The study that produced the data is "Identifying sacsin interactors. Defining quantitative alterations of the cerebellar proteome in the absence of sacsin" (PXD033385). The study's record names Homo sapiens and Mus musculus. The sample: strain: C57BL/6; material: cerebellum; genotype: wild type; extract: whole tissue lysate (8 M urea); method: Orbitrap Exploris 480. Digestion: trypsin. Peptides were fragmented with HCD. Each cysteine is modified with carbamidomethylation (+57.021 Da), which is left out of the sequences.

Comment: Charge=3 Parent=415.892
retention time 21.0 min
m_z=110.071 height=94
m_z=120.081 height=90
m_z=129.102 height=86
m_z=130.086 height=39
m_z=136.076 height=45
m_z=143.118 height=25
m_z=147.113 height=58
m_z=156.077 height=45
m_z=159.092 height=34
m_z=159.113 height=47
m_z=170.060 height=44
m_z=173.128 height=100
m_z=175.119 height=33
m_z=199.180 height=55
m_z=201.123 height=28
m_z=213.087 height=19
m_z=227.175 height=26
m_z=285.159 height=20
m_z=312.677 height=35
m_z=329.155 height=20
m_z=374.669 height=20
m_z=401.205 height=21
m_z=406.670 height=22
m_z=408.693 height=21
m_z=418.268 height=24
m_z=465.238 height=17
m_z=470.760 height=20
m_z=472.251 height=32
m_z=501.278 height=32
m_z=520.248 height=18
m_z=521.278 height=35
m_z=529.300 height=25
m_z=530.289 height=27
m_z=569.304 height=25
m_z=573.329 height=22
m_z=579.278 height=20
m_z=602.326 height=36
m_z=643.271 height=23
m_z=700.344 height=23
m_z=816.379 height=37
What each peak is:
129.102 → y1-H2O
130.086 → y1-NH3
147.113 → y1
159.113 → y3 2+
201.123 → y4-NH3 2+
285.159 → b5 2+
418.268 → y4
472.251 → b4
521.278 → y9-H2O 2+
529.300 → y5-NH3
530.289 → y9 2+
569.304 → b5
700.344 → b6
Likeliest peptide: SVREPMQTGIK
Confidence: 99%
PTMs: none
Formula: C52H92N16O17S
Backbone bonds with an ion: 7 of 10
Peptide ends: one end was not made by the enzyme
Order not shown by the fragments: S1-V2, R3-E4, G9-I10